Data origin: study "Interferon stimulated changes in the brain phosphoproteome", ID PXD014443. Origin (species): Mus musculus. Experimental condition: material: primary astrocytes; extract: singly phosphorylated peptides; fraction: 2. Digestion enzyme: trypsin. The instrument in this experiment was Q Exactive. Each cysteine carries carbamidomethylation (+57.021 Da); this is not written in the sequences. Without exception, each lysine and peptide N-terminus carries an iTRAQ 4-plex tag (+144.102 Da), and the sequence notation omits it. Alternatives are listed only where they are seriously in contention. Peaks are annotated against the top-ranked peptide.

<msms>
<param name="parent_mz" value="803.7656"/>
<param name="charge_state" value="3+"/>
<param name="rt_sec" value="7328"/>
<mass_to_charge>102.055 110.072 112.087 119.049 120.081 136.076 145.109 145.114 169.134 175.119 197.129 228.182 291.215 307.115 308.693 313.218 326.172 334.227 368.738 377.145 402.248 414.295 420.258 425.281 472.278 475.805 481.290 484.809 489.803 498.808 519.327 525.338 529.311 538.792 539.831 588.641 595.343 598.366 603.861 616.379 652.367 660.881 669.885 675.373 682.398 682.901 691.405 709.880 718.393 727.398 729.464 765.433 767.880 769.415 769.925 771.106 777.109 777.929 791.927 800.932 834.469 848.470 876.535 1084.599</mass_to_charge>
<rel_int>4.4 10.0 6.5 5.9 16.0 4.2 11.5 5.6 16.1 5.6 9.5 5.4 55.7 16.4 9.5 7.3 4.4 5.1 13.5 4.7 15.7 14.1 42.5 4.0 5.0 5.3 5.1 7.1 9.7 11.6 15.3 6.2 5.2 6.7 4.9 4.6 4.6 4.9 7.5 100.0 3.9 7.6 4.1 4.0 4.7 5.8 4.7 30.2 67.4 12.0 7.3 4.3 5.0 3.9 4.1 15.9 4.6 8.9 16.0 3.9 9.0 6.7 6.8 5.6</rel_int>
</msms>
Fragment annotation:
ion	m/z
immonium E	102.055
immonium R-NH3	112.087
immonium F	120.081
whole tag	145.109
internal PV-CO	169.134
internal PV	197.129
y1	291.215
y4(2+)	308.693
internal PVE	326.172
b4(2+)	334.227
b5-H3PO4(2+)	368.738
internal NDF	377.145
y2-H2O	402.248
b2	414.295
y2	420.258
b6-H3PO4(2+)	425.281
b7-H3PO4(2+)	489.803
y3	519.327
b7(2+)	538.792
y4-H2O	598.366
b9-H3PO4(2+)	603.861
y4	616.379
b10-H3PO4(2+)	660.881
b11-H3PO4(2+)	718.393
y5	729.464
prec-H3PO4(3+)	771.106
b12-H3PO4(2+)	791.927
b13-H3PO4(2+)	848.470
y6	876.535
Peptide: LRPRS[Phospho]IEVENDFLPVEK
Confidence: 0.99
Formula: C99[13C]6H174N27[15N]2O33P | Precursor mass error: +1.7 ppm | Explained intensity: 68% | Protein's organism: Mus musculus